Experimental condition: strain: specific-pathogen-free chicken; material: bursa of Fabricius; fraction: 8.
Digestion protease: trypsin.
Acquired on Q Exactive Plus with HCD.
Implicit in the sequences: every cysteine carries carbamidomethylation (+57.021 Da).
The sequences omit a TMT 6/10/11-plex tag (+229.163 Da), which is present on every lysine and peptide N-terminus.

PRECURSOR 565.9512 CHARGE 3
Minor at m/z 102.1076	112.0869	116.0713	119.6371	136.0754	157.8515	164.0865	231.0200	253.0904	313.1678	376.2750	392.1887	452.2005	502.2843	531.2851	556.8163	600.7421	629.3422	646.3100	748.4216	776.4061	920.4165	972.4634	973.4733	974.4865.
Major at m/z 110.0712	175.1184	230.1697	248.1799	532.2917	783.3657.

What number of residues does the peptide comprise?
12 amino acid residues.

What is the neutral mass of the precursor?
The calculation (m/z − 1.00728) × 3 returns 1694.832 Da.

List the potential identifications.
1. TSNPFHHDQLDR, probability 0.99

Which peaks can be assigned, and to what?
y1 +R (175.1184); y4 +QLD (531.2851); y5 +D (646.3100); y6 +H (783.3657); y6(2+) (392.1887); y7 +H (920.4165); b3 +TSN (532.2917); b4 +P (629.3422); b5 +F (776.4061); y7-NH3(2+) (452.2005); int(HD) (253.0904); imm H (110.0712); imm R-NH3 (112.0869); tag ion (230.1697)